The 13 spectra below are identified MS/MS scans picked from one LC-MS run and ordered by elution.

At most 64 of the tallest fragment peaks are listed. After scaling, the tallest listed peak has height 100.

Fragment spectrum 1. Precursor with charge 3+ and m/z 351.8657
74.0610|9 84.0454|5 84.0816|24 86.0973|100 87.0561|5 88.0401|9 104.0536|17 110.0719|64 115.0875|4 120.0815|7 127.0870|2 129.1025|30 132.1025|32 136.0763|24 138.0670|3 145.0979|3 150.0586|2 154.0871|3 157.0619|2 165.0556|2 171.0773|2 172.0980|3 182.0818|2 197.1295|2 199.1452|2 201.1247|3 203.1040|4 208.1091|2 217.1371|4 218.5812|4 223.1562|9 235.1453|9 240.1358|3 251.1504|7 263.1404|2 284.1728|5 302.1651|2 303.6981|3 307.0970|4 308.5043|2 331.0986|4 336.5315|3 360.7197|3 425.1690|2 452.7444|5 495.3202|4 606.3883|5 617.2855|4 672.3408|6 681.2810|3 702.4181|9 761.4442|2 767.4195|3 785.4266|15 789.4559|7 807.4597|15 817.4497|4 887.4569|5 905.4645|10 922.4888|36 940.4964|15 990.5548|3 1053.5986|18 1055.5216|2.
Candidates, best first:
1. HLRAKNSDL, 99%
Fragment annotation: 132.1025 is y1 | 251.1504 is b2 | 606.3883 is b5 | 303.6981 is b5²⁺ | 360.7197 is b6²⁺ | 807.4597 is b7 | 922.4888 is b8 | 785.4266 is y7-H2O | 702.4181 is b6-H2O | 789.4559 is b7-H2O | 905.4645 is b8-NH3 | 452.7444 is b8-H2O²⁺ | 223.1562 is a2 | 84.0816 is imm(K-NH3) | 86.0973 is imm(L/I) | 87.0561 is imm(N) | 88.0401 is imm(D) | 110.0719 is imm(H)

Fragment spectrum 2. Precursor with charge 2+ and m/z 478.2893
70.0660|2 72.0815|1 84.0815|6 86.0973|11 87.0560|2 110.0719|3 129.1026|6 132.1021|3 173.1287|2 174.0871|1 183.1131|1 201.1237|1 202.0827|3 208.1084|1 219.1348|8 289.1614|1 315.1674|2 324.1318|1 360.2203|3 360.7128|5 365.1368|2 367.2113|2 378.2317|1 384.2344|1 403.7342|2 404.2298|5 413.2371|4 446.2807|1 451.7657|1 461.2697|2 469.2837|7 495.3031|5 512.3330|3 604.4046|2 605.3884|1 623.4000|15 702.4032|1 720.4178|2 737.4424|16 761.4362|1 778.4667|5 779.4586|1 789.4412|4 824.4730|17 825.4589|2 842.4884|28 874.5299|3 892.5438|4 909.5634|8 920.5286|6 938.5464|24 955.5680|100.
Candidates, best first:
1. [-17.0265]-QVRKKNSL, 99%
Fragment annotation: 132.1021 is y1 | 219.1348 is y2 | 461.2697 is y4 | 367.2113 is b3 | 495.3031 is b4 | 623.4000 is b5 | 737.4424 is b6 | 824.4730 is b7 | 201.1237 is y2-H2O | 315.1674 is y3-H2O | 605.3884 is b5-H2O | 720.4178 is b6-NH3 | 360.2203 is b6-H2O²⁺ | 360.7128 is b6-NH3²⁺ | 403.7342 is b7-H2O²⁺ | 404.2298 is b7-NH3²⁺ | 183.1131 is a2 | 469.2837 is precursor-H2O²⁺ | 955.5680 is precursor | 72.0815 is imm(V) | 84.0815 is imm(K-NH3) | 86.0973 is imm(L/I) | 87.0560 is imm(N)

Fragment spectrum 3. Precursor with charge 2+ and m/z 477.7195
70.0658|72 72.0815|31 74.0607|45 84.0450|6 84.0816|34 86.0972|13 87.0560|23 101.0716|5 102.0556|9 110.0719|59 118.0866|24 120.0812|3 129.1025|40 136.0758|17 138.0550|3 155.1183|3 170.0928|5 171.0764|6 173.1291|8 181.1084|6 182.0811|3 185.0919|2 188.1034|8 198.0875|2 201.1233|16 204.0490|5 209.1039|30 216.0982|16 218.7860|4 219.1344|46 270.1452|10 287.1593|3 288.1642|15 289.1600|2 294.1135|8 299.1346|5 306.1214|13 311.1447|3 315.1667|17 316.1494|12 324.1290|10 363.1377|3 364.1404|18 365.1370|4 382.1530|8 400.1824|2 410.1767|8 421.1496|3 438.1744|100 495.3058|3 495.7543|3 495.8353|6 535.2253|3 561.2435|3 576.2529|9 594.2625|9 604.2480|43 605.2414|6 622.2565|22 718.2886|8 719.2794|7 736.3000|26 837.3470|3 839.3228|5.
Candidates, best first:
1. HADNPSNTV, 99%
Fragment annotation: 118.0866 is y1 | 219.1344 is y2 | 209.1039 is b2 | 324.1290 is b3 | 438.1744 is b4 | 535.2253 is b5 | 622.2565 is b6 | 736.3000 is b7 | 837.3470 is b8 | 201.1233 is y2-H2O | 315.1667 is y3-H2O | 316.1494 is y3-NH3 | 306.1214 is b3-H2O | 421.1496 is b4-NH3 | 604.2480 is b6-H2O | 605.2414 is b6-NH3 | 718.2886 is b7-H2O | 719.2794 is b7-NH3 | 410.1767 is b8-H2O²⁺ | 181.1084 is a2 | 594.2625 is a6 | 185.0919 is internal-PS | 188.1034 is internal-NT-CO | 198.0875 is internal-NT-H2O | 216.0982 is internal-NT | 299.1346 is internal-NPS | 400.1824 is internal-PSNT | 70.0658 is imm(P) | 72.0815 is imm(V) | 74.0607 is imm(T) | 87.0560 is imm(N) | 110.0719 is imm(H)

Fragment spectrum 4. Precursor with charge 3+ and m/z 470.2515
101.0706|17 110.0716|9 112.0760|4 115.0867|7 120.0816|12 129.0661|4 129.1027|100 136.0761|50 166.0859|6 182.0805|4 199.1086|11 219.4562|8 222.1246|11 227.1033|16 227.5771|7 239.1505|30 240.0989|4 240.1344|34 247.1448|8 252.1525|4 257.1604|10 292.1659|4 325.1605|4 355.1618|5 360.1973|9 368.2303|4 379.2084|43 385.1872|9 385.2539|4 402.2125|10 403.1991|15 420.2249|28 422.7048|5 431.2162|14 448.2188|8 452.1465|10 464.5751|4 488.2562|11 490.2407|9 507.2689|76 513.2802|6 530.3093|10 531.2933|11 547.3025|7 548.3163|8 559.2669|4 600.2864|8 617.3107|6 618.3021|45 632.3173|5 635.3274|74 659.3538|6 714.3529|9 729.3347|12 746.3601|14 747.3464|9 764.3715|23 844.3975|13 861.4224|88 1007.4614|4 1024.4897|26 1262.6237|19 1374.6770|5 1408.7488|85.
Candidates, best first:
1. KQKYPEQQGRF, 99%
Fragment annotation: 166.0859 is y1 | 379.2084 is y3 | 507.2689 is y4 | 635.3274 is y5 | 764.3715 is y6 | 861.4224 is y7 | 431.2162 is y7²⁺ | 1024.4897 is y8 | 257.1604 is b2 | 385.2539 is b3 | 548.3163 is b4 | 490.2407 is y4-NH3 | 618.3021 is y5-NH3 | 746.3601 is y6-H2O | 747.3464 is y6-NH3 | 844.3975 is y7-NH3 | 422.7048 is y7-NH3²⁺ | 1007.4614 is y8-NH3 | 1262.6237 is y10-H2O | 632.3173 is y10-NH3²⁺ | 239.1505 is b2-H2O | 240.1344 is b2-NH3 | 368.2303 is b3-NH3 | 530.3093 is b4-H2O | 531.2933 is b4-NH3 | 464.5751 is precursor-NH3³⁺ | 199.1086 is internal-PE-CO | 227.1033 is internal-PE | 292.1659 is internal-KY | 355.1618 is internal-PEQ | 420.2249 is internal-QKY | 101.0706 is imm(Q) | 120.0816 is imm(F) | 136.0761 is imm(Y)

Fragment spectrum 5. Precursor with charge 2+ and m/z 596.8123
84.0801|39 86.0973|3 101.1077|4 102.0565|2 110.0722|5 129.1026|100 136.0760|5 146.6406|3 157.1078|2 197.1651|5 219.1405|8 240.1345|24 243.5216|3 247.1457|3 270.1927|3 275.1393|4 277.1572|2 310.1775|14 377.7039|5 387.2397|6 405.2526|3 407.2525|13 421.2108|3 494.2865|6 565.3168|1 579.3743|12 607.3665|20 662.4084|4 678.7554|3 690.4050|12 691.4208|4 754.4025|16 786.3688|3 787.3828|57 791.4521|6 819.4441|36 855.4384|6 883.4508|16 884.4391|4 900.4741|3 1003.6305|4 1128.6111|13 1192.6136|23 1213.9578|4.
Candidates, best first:
1. RIHSLM[+15.9949]EKY, 99%
Fragment annotation: 310.1775 is y2 | 786.3688 is y6 | 270.1927 is b2 | 407.2525 is b3 | 494.2865 is b4 | 607.3665 is b5 | 754.4025 is b6 | 377.7039 is b6²⁺ | 883.4508 is b7 | 421.2108 is y3-H2O | 690.4050 is b6-CH4SO | 819.4441 is b7-CH4SO | 579.3743 is a5 | 1192.6136 is precursor | 84.0801 is imm(K-NH3) | 86.0973 is imm(L/I) | 101.1077 is imm(K) | 102.0565 is imm(E) | 110.0722 is imm(H) | 136.0760 is imm(Y)

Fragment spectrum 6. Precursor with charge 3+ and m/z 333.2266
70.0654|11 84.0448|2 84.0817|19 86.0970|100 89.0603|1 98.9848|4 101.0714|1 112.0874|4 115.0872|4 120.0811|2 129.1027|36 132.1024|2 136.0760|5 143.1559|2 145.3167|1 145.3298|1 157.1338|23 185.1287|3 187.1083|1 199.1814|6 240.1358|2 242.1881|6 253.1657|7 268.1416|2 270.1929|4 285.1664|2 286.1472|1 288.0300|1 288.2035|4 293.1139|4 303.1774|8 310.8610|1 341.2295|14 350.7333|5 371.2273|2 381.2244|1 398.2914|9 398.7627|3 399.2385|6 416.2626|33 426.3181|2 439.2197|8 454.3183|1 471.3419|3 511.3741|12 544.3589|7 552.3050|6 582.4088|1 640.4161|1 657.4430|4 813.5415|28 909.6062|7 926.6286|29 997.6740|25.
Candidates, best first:
1. ALRLKQRL, 99%
Fragment annotation: 132.1024 is y1 | 288.2035 is y2 | 416.2626 is y3 | 544.3589 is y4 | 657.4430 is y5 | 813.5415 is y6 | 926.6286 is y7 | 185.1287 is b2 | 341.2295 is b3 | 454.3183 is b4 | 582.4088 is b5 | 270.1929 is y2-H2O | 399.2385 is y3-NH3 | 640.4161 is y5-NH3 | 398.7627 is y6-NH3²⁺ | 909.6062 is y7-NH3 | 157.1338 is a2 | 426.3181 is a4 | 242.1881 is internal-LK | 285.1664 is internal-QR | 398.2914 is internal-RLK | 511.3741 is internal-LRLK | 84.0448 is imm(Q-NH3) | 84.0817 is imm(K-NH3) | 86.0970 is imm(L/I) | 101.0714 is imm(Q) | 112.0874 is imm(R-NH3)

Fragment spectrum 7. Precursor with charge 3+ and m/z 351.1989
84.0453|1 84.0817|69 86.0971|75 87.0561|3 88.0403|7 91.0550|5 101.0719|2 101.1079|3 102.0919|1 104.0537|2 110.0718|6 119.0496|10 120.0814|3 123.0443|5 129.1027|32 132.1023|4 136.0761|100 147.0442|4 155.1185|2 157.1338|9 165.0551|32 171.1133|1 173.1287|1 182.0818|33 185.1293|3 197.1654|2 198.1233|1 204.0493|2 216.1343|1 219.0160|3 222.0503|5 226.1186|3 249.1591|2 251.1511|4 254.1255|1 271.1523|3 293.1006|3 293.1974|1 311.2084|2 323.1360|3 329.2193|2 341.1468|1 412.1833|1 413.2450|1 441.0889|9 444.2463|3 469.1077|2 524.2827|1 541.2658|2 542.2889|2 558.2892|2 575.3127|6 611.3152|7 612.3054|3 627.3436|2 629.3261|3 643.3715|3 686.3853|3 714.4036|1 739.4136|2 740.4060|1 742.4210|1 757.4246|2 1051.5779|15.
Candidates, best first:
1. KSIDNKALY, 99%
Fragment annotation: 182.0818 is y1 | 216.1343 is b2 | 329.2193 is b3 | 444.2463 is b4 | 558.2892 is b5 | 686.3853 is b6 | 757.4246 is b7 | 198.1233 is b2-H2O | 311.2084 is b3-H2O | 541.2658 is b5-NH3 | 739.4136 is b7-H2O | 101.1079 is a1 | 1051.5779 is precursor | 157.1338 is internal-AL-CO | 185.1293 is internal-AL | 84.0817 is imm(K-NH3) | 86.0971 is imm(L/I) | 87.0561 is imm(N) | 88.0403 is imm(D) | 136.0761 is imm(Y)

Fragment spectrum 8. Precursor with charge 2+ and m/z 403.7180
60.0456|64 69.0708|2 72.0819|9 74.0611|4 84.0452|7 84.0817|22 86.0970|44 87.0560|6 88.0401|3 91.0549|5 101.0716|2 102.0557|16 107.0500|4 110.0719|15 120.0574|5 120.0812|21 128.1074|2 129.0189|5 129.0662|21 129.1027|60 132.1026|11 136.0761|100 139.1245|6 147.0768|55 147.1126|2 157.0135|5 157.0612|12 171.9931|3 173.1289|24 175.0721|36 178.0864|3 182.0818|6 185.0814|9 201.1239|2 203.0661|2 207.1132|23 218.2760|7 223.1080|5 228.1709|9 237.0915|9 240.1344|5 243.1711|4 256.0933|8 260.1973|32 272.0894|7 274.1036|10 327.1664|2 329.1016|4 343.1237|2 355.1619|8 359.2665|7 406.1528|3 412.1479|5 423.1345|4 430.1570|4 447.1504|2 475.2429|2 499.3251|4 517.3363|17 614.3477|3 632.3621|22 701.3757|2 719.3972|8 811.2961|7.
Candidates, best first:
1. SSDGTVKI, 99%
Fragment annotation: 132.1026 is y1 | 260.1973 is y2 | 359.2665 is y3 | 517.3363 is y5 | 632.3621 is y6 | 719.3972 is y7 | 175.0721 is b2 | 243.1711 is y2-NH3 | 499.3251 is y5-H2O | 614.3477 is y6-H2O | 157.0612 is b2-H2O | 272.0894 is b3-H2O | 430.1570 is b5-H2O | 60.0456 is a1 | 147.0768 is a2 | 173.1289 is internal-TV-CO | 201.1239 is internal-TV | 203.0661 is internal-SD | 228.1709 is internal-VK | 256.0933 is internal-DGT-H2O | 274.1036 is internal-DGT | 72.0819 is imm(V) | 74.0611 is imm(T) | 84.0817 is imm(K-NH3) | 86.0970 is imm(L/I) | 88.0401 is imm(D)

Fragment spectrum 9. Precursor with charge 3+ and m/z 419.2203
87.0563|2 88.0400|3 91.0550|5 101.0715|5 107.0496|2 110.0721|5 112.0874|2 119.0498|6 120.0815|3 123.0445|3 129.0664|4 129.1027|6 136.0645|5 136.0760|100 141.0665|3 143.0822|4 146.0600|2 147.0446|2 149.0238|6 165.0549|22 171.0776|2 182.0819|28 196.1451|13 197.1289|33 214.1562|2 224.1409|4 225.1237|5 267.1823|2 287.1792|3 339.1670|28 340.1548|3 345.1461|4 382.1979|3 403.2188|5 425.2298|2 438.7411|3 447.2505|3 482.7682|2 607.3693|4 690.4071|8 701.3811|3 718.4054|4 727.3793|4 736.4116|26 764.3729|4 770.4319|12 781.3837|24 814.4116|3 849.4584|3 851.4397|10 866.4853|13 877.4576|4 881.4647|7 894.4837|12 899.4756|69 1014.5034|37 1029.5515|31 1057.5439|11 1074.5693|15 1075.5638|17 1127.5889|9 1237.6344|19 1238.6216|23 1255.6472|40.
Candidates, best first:
1. QLDERRLYY, 99%
Fragment annotation: 182.0819 is y1 | 345.1461 is y2 | 770.4319 is y5 | 899.4756 is y6 | 1014.5034 is y7 | 1127.5889 is y8 | 1074.5693 is b8 | 881.4647 is y6-H2O | 224.1409 is b2-H2O | 225.1237 is b2-NH3 | 339.1670 is b3-H2O | 340.1548 is b3-NH3 | 894.4837 is b7-NH3 | 447.2505 is b7-H2O²⁺ | 1057.5439 is b8-NH3 | 101.0715 is a1 | 214.1562 is a2 | 1255.6472 is precursor | 88.0400 is imm(D) | 112.0874 is imm(R-NH3) | 136.0760 is imm(Y) | 1075.5638 is b8 isotope

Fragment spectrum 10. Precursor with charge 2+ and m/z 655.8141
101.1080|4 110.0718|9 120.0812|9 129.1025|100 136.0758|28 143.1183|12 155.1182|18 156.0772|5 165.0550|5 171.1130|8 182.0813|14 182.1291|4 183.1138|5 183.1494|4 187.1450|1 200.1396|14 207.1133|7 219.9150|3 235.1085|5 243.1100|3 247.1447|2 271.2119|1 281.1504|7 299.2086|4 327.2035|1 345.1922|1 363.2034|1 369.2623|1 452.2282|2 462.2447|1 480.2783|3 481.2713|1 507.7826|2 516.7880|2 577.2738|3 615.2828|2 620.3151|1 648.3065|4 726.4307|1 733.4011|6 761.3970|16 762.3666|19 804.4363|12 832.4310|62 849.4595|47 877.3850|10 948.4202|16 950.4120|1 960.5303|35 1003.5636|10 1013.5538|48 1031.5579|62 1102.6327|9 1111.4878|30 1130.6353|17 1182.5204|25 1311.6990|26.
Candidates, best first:
1. KAYADFYRNY, 99%
Fragment annotation: 182.0813 is y1 | 452.2282 is y3 | 615.2828 is y4 | 762.3666 is y5 | 877.3850 is y6 | 948.4202 is y7 | 1111.4878 is y8 | 1182.5204 is y9 | 200.1396 is b2 | 363.2034 is b3 | 182.1291 is b2-H2O | 183.1138 is b2-NH3 | 345.1922 is b3-H2O | 101.1080 is a1 | 120.0812 is imm(F) | 136.0758 is imm(Y)
Probably co-isolated: AYARDALAKAVY [z=2] - 235.1085 is b2 | 281.1504 is y2 | 462.2447 is b4 | 577.2738 is b5 | 648.3065 is b6 | 761.3970 is b7 | 832.4310 is b8 | 960.5303 is b9 | 1031.5579 is b10 | 1130.6353 is b11

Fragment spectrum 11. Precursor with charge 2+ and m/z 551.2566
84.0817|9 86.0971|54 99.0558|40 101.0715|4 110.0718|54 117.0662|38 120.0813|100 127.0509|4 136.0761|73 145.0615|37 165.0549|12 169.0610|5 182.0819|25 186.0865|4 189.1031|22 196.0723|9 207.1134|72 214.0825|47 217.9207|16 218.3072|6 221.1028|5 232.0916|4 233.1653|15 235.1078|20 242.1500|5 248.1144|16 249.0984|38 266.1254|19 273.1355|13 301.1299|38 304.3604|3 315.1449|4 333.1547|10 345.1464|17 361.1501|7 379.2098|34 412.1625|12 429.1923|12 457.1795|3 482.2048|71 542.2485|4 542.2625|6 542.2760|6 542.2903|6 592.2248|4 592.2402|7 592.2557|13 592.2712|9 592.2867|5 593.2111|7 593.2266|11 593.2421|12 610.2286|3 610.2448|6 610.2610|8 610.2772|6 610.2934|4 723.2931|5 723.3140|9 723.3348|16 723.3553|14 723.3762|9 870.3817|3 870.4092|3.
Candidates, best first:
1. GSSFIQHYY, 99%
Fragment annotation: 182.0819 is y1 | 345.1464 is y2 | 482.2048 is y3 | 610.2610 is y4 | 723.3553 is y5 | 870.4092 is y6 | 145.0615 is b2 | 232.0916 is b3 | 592.2557 is y4-H2O | 593.2421 is y4-NH3 | 127.0509 is b2-H2O | 214.0825 is b3-H2O | 361.1501 is b4-H2O | 117.0662 is a2 | 542.2485 is precursor-H2O²⁺ | 207.1134 is internal-SF-CO | 235.1078 is internal-SF | 242.1500 is internal-IQ | 266.1254 is internal-QH | 273.1355 is internal-HY-CO | 301.1299 is internal-HY | 379.2098 is internal-IQH | 429.1923 is internal-QHY | 542.2760 is internal-IQHY | 86.0971 is imm(L/I) | 101.0715 is imm(Q) | 110.0718 is imm(H) | 120.0813 is imm(F) | 136.0761 is imm(Y)

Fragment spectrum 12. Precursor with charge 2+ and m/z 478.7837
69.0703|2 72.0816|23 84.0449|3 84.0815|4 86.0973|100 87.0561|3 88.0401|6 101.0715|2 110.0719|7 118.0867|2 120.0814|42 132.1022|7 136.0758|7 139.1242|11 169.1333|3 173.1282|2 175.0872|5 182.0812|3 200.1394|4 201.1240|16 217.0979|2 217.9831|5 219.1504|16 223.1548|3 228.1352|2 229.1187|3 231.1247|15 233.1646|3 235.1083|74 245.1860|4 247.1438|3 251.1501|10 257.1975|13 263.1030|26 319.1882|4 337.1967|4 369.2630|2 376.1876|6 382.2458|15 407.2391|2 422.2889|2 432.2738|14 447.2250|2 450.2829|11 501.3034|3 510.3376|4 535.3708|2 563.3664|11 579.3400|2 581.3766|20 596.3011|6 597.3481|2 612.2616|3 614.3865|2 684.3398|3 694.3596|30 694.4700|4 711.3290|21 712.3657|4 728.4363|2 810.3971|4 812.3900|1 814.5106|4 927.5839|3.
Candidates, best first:
1. DFLAKHIL, 99%
Fragment annotation: 132.1022 is y1 | 245.1860 is y2 | 382.2458 is y3 | 510.3376 is y4 | 581.3766 is y5 | 263.1030 is b2 | 376.1876 is b3 | 447.2250 is b4 | 88.0401 is a1 | 235.1083 is a2 | 200.1394 is internal-AK | 223.1548 is internal-HI-CO | 251.1501 is internal-HI | 337.1967 is internal-AKH | 450.2829 is internal-LAKH | 84.0815 is imm(K-NH3) | 86.0973 is imm(L/I) | 110.0719 is imm(H) | 120.0814 is imm(F)

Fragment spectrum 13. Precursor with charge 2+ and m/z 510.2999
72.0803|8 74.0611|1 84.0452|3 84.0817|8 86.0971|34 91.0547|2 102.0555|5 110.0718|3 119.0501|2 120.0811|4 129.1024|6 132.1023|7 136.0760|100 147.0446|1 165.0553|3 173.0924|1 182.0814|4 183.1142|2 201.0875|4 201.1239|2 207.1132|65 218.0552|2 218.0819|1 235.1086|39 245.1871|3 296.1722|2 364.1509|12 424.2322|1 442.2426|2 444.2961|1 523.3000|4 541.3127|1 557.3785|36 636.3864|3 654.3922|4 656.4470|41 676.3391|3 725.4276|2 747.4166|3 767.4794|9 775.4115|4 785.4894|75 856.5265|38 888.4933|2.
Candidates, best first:
1. YAEVGRVLL, 99%
Fragment annotation: 132.1023 is y1 | 245.1871 is y2 | 557.3785 is y5 | 656.4470 is y6 | 785.4894 is y7 | 856.5265 is y8 | 235.1086 is b2 | 364.1509 is b3 | 676.3391 is b6 | 775.4115 is b7 | 888.4933 is b8 | 767.4794 is y7-H2O | 207.1132 is a2 | 747.4166 is a7 | 173.0924 is internal-AE-CO | 201.0875 is internal-AE | 442.2426 is internal-EVGR | 72.0803 is imm(V) | 84.0452 is imm(E-H2O) | 86.0971 is imm(L/I) | 102.0555 is imm(E) | 136.0760 is imm(Y)

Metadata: Species of origin: Homo sapiens. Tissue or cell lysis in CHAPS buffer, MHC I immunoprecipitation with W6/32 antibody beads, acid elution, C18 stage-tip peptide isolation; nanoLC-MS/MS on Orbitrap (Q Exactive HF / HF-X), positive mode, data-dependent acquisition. Conditions of this sample: extract: MHC class I immunoprecipitated peptides. Digestion protocol: none (no protease).